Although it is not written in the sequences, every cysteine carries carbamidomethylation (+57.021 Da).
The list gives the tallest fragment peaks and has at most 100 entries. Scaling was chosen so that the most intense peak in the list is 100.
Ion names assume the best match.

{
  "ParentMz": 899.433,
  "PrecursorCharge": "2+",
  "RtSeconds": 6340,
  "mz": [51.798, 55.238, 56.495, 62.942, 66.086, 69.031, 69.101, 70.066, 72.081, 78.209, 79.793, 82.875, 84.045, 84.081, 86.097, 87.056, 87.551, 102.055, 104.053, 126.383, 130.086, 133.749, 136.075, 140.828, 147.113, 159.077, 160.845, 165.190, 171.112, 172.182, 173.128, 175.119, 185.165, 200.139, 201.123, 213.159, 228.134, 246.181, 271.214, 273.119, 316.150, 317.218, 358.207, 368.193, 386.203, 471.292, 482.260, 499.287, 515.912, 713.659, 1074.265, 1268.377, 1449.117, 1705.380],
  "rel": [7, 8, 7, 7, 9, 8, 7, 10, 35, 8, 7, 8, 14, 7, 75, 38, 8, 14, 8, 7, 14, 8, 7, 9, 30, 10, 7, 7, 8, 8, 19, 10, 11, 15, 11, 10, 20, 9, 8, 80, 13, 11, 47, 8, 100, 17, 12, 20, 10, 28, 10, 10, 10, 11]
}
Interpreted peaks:
m/z 147.113: y1 +K
m/z 246.181: y2 +V
m/z 317.218: y3 +A
m/z 159.077: b2 +SA
m/z 273.119: b3 +N
m/z 386.203: b4 +I
m/z 499.287: b5 +I
m/z 130.086: y1-NH3
m/z 368.193: b4-H2O
m/z 482.260: b5-NH3
m/z 358.207: a4
m/z 471.292: a5
m/z 171.112: int(AV)
m/z 200.139: int(NI-CO)
m/z 228.134: int(NI)
m/z 72.081: Imm-V
m/z 84.045: Imm-E-H2O
m/z 84.081: Imm-K-NH3
m/z 86.097: Imm-L/I
m/z 87.056: Imm-N
m/z 102.055: Imm-E
Proposed peptide: SANIIFEDADFEEAVK, 0.90
Modified residues: none; Formula: C80H120N18O29; Source protein: Aldehyde dehydrogenase (NAD ) (CNAG_06628, J9VNW2); Location: 276-291; Species: Cryptococcus neoformans; Precursor neutral mass: 1796.851 Da; Order not shown by the fragments: S1-A2, F6-E13

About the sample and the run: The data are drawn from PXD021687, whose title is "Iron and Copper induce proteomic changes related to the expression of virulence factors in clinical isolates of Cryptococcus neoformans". In terms of species, the sample is from Cryptococcus neoformans VNI. Conditions of this sample: strain: clinical isolate 2807 (VNI); material: cytoplasmic protein extract of yeast cells; medium: minimal medium. Digestion was done with trypsin. What were the spectra measured on? Q Exactive HF.